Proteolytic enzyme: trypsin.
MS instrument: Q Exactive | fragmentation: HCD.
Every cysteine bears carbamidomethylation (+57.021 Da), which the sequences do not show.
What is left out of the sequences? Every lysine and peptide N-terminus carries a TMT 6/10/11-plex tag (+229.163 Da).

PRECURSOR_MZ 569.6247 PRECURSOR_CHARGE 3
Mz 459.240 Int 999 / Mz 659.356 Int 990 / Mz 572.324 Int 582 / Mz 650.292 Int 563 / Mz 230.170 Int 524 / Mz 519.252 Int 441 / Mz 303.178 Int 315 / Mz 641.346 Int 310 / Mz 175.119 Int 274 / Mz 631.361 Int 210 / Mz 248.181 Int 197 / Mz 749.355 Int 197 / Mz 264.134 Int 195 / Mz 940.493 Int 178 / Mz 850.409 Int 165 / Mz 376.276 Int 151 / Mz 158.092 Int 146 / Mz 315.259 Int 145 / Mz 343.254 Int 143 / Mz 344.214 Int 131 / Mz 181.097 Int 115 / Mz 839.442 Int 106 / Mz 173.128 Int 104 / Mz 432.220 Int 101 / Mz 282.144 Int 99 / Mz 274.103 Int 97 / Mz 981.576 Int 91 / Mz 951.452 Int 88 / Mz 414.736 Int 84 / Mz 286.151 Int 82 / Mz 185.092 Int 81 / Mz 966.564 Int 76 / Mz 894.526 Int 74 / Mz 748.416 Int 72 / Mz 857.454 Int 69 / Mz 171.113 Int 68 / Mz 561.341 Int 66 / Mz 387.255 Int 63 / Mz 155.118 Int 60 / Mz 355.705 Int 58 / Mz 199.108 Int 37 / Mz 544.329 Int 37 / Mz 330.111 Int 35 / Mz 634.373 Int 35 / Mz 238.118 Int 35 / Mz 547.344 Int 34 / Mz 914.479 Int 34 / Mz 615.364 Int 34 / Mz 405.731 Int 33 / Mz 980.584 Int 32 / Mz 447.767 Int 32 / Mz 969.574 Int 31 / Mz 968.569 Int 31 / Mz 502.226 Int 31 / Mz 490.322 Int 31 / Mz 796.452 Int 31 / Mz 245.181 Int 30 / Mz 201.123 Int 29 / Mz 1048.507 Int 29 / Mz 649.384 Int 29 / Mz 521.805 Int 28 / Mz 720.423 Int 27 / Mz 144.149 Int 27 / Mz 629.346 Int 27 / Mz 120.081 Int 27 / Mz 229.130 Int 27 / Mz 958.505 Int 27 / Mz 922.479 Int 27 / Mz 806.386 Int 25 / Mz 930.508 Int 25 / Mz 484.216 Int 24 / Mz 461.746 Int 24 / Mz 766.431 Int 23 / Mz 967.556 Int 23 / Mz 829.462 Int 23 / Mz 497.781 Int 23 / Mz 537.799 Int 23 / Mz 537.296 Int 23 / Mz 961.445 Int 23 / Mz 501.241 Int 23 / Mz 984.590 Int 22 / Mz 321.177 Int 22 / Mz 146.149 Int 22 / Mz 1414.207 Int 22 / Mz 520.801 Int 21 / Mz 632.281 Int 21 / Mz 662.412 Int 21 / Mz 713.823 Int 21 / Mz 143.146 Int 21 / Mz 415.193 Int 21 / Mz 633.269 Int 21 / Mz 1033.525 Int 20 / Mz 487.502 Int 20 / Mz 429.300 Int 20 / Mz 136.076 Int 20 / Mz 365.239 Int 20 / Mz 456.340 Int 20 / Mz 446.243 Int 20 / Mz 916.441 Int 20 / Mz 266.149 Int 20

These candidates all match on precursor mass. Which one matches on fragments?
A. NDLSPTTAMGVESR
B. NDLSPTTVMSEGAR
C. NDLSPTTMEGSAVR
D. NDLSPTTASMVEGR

B, peptide NDLSPTTVMSEGAR. Counting the matched b and y ions gives 11 for A, 15 for B, 11 for C and 12 for D.

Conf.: high, 99%
Assigned peaks: 459.240 [b2+] | 659.356 [b4+] | 572.324 [b3+] | 650.292 [y6+] | 230.170 [tag ion] | 519.252 [y5+] | 303.178 [y3+] | 641.346 [b4-H2O+] | 175.119 [y1+] | 631.361 [a4+] | 749.355 [y7+] | 940.493 [b7-H2O+] | 850.409 [y8+] | 158.092 [y1-NH3+] | 344.214 [b1+] | 181.097 [internal PT-H2O] | 839.442 [b6-H2O+] | 173.128 [internal LS-CO] | 432.220 [y4+] | 274.103 [internal SEG] | 951.452 [y9+] | 286.151 [y3-NH3+] | 185.092 [internal SP] | 857.454 [b6+] | 171.113 [internal PT-CO] | 199.108 [internal PT] | 544.329 [a3+] | 502.226 [y5-NH3+] | 201.123 [internal LS] | 1048.507 [y10+] | 229.130 [y2-NH3+] | 958.505 [b7+] | 930.508 [a7+] | 829.462 [a6+] | 501.241 [y5-H2O+] | 632.281 [y6-H2O+] | 415.193 [y4-NH3+] | 633.269 [y6-NH3+]